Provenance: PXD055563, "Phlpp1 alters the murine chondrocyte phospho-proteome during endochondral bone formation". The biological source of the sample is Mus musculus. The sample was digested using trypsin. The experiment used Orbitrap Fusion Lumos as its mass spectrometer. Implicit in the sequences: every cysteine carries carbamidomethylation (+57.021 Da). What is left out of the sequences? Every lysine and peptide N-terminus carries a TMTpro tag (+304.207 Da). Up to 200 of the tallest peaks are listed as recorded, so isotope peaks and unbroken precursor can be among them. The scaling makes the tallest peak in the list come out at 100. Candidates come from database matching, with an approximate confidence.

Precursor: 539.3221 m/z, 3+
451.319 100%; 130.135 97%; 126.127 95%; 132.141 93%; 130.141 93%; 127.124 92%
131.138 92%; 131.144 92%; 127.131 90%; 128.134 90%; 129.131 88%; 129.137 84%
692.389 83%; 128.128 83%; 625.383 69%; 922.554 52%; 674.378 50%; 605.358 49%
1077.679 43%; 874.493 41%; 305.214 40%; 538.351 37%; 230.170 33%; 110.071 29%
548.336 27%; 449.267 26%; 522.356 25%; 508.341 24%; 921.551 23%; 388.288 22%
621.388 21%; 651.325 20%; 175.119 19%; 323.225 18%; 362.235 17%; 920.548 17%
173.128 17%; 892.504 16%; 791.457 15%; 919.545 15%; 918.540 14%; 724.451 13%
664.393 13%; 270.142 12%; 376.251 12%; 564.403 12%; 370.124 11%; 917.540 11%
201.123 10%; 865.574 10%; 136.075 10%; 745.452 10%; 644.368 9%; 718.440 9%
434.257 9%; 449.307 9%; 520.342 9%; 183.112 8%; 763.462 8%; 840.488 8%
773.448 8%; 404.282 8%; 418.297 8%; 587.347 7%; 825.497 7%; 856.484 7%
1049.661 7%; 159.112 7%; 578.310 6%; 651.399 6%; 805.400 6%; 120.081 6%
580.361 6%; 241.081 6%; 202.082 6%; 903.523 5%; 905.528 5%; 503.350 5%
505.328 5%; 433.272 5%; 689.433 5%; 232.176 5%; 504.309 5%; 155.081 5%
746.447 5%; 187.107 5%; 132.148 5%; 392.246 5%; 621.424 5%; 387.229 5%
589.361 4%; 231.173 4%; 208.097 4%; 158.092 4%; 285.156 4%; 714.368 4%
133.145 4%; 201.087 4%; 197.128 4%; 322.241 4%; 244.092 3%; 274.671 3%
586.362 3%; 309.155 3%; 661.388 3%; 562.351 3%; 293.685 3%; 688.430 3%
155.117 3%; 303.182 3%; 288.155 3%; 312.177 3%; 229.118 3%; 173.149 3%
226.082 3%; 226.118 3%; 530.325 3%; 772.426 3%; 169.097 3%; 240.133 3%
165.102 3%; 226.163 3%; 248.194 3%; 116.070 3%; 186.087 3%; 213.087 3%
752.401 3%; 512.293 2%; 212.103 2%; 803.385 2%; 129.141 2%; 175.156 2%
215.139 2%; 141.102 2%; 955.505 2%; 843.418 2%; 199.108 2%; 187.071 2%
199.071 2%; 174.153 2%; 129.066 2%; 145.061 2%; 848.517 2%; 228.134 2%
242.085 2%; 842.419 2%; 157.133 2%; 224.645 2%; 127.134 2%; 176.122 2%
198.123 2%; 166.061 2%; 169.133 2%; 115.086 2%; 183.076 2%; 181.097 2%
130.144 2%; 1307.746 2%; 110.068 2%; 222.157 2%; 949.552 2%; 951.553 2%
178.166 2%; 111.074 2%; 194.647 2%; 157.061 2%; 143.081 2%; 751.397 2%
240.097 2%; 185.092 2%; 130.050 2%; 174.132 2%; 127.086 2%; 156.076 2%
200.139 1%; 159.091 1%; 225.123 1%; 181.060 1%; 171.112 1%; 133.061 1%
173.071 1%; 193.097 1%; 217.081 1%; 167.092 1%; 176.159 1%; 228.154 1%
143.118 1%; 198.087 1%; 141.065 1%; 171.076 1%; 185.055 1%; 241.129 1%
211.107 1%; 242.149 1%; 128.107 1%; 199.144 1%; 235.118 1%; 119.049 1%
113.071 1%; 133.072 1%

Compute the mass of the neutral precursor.
Mass (neutral) 1614.944 Da, computed as (m/z − 1.00728) × 3.

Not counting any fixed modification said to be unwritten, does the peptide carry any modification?
None to report.

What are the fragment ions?
y1 (451.319) | y1++ (226.163) | y3 (625.383) | y4 (724.451) | y5 (825.497) | b1 (362.235) | b2 (449.267) | b3 (548.336) | b4 (605.358) | b5 (692.389) | b6 (791.457) | b7 (892.504) | b3-H2O (530.325) | b4-H2O (587.347) | b5-H2O (674.378) | b6-H2O (773.448) | b7-H2O (874.493) | a3 (520.342) | a5 (664.393) | a6 (763.462) | internal SVT (288.155) | whole tag (305.214) | reporter (126.127) | reporter (127.124) | reporter (127.131) | reporter (127.134) | reporter (128.128) | reporter (128.134) | reporter (129.131) | reporter (129.137) | reporter (129.141) | reporter (130.135) | reporter (130.141) | reporter (130.144) | reporter (131.138) | reporter (131.144) | reporter (132.141) | reporter (132.148) | reporter (133.145)

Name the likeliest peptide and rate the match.
GSVGSVTVSSK - secure, 99%

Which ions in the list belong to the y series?
y1, y3, y4 and y5.